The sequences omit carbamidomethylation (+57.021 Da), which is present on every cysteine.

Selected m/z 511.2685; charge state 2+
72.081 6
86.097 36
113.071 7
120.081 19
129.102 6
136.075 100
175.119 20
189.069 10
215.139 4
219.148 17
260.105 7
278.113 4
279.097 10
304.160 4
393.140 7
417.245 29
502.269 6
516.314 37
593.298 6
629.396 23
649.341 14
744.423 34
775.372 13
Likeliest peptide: GGYDLVLER 99%
Mods: none; Mass error: -1.5 ppm; Bonds covered: 6 of 8; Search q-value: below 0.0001; Protein's organism: Pseudomonas putida; Precursor neutral mass: 1020.522 Da; Residues whose order the peaks leave open: G1-Y3
Assigned peaks: {"175.119": "y1", "304.160": "y2", "417.245": "y3", "516.314": "y4", "629.396": "y5", "744.423": "y6", "278.113": "b3", "393.140": "b4", "260.105": "b3-H2O", "279.097": "YD internal", "72.081": "imm(V)", "86.097": "imm(L/I)", "136.075": "imm(Y)"}

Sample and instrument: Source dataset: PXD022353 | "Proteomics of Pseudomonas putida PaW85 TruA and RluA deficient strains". The analysed material came from Pseudomonas putida KT2440. The sample: strain: PaW85 (KT2440 isogenic); material: whole cells; genotype: rluA deletion; medium: M9 glucose + casamino acids; time: mid-log phase. Digestion protease: trypsin. MS used: LTQ Orbitrap XL.